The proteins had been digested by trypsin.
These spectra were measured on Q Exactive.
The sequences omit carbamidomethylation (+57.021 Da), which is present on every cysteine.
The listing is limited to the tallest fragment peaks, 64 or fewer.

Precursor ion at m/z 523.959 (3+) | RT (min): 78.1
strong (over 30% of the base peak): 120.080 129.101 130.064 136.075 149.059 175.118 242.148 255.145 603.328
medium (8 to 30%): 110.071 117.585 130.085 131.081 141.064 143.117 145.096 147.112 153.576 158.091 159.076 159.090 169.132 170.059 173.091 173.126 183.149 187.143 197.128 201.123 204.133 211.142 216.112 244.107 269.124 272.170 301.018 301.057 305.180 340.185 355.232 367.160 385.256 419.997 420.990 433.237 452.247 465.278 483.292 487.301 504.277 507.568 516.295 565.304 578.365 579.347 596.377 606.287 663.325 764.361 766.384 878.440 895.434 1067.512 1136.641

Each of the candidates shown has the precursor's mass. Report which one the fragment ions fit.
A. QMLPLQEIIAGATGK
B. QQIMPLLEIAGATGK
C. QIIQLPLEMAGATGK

C, QIIQLPLEMAGATGK.

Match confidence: 0.99
Peak identities: y1-H2O+ 129.101; y1-NH3+ 130.085; y1+ 147.112; y2+ 204.133; b2+ 242.148; y3+ 305.180; int. PLE 340.185; b3+ 355.232; y5+ 433.237; b4-H2O+ 465.278; b4+ 483.292; y6+ 504.277; b5-H2O+ 578.365; b5-NH3+ 579.347; b5+ 596.377; y8+ 764.361
Likely interfering peptide: GTGWVTAEYSMLPR (3+), giving b2+ 159.076; y1+ 175.118; y2+ 272.170; y3+ 385.256; y4+ 516.295; y5+ 603.328; y6+ 766.384; y7+ 895.434; y9+ 1067.512